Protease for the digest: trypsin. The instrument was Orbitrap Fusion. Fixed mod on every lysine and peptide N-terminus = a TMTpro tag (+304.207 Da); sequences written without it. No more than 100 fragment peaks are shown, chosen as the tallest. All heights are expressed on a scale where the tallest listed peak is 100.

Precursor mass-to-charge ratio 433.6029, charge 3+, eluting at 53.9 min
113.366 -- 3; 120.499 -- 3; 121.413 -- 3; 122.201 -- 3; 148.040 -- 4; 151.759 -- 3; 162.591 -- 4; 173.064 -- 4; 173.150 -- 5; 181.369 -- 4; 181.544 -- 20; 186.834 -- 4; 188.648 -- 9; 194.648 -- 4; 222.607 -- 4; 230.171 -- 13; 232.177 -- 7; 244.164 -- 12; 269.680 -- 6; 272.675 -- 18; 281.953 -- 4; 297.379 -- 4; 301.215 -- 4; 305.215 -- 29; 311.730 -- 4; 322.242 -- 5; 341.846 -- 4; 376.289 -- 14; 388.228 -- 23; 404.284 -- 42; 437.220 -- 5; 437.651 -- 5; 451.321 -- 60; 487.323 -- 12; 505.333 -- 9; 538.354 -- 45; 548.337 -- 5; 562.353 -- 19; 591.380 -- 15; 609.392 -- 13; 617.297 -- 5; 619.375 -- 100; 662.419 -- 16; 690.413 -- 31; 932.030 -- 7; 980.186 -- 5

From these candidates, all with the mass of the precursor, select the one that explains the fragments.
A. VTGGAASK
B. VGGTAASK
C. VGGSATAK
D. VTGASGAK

A, which is VTGGAASK. How many b and y ions does each candidate match? 9 for A, 7 for B, 2 for C and 4 for D.

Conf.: confident, 99%
Peak labels: 619.375 b4, 451.321 y1, 538.354 y2, 404.284 b1, 690.413 b5, 305.215 intact tag, 562.353 b3, 662.419 y4-H2O, 591.380 y3-H2O, 376.289 a1, 609.392 y3, 487.323 b2-H2O, 505.333 b2, 269.680 y2^2